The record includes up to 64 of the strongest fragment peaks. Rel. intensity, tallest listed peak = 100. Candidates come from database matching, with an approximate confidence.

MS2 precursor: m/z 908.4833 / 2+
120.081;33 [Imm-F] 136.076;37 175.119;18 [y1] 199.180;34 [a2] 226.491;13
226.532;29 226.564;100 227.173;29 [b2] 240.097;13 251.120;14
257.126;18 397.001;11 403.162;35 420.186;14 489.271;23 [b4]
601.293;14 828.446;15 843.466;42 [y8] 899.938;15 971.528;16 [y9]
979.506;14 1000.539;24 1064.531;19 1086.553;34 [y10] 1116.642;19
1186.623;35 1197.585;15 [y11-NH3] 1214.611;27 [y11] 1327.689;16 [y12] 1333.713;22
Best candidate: LIFDLQDQGGEQLALR - 0.90
Chemical formula: C80H130N22O26
Monoisotopic mass: 1814.9527 Da
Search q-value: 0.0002

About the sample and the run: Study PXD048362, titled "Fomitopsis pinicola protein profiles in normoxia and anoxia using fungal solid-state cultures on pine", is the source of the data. The sample was obtained from Fomitopsis pinicola. Protease for the digest: trypsin. Tandem mass spectra were obtained on Orbitrap Exploris 480.